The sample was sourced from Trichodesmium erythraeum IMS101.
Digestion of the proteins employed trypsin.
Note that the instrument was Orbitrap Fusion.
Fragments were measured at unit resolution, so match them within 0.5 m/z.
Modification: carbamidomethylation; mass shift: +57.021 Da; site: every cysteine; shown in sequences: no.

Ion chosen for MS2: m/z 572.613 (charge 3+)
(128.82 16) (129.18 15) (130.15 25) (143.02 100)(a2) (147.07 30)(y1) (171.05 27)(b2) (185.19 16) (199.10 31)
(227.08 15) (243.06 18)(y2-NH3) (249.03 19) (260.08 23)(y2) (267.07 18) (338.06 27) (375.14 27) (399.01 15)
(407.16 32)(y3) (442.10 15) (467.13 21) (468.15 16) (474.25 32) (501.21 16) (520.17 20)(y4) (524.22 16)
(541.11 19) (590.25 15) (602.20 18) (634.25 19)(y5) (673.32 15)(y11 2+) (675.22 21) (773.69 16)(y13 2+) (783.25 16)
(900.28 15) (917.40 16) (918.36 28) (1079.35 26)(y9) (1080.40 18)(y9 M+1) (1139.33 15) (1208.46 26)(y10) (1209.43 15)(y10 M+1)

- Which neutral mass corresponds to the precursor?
  Neutral mass: 1714.817 Da; formula: (m/z − 1.00728) × 3.

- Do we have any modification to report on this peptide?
  No modifications to list.

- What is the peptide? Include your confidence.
  - GIAEHESDNENLFLK, confident, 99%

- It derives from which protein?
  Uncharacterized protein (Tery_0702, Q118D8), residues 21 to 35.

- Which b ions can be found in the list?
  b2.

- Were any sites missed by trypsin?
  No missed cleavages.

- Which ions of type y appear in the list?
  y1, y2, y3, y4, y5, y9, y10, y11 and y13.